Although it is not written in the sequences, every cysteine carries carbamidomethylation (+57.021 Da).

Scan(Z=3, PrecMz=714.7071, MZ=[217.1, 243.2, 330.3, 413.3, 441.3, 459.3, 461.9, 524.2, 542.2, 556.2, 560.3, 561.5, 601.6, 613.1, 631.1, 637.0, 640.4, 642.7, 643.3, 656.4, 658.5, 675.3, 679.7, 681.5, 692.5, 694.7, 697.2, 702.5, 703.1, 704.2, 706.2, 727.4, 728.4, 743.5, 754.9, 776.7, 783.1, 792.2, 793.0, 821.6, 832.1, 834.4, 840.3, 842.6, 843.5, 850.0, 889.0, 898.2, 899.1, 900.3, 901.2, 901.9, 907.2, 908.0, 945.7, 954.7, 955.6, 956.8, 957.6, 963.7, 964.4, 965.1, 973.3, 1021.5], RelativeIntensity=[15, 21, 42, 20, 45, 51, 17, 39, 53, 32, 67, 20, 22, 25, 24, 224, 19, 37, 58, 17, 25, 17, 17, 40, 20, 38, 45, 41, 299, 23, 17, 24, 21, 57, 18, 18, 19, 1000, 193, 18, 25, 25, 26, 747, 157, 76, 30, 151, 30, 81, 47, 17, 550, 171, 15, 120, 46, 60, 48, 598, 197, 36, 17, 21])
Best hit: TDLETPGLLSQFIADLHSGK, probability 99%
Modified residues: none
Theoretical neutral mass: 2141.1004 Da
Precursor error: -0.5 ppm
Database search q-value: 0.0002
Precursor neutral mass: 2141.099 Da
Fragment annotation:
330.3  b3+
441.3  b4-H2O+
459.3  b4+
542.2  b5-H2O+
560.3  b5+
658.5  y12++
727.4  y7+
743.5  y14++
792.2  y15++
840.3  y8+
842.6  y16++
898.2  y17-H2O++
907.2  y17++
954.7  y18-H2O++
963.7  y18++

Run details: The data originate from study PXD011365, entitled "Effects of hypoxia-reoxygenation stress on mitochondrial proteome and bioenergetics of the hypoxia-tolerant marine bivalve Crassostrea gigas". The sample material stems from Magallana gigas. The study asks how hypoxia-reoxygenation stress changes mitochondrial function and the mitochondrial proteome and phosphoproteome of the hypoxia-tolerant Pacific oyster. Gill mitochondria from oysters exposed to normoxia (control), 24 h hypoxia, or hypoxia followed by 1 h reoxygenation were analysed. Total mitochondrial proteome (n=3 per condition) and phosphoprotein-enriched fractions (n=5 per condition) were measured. Proteolytic enzyme: trypsin. Fragments were measured at unit resolution, so match them within 0.5 m/z.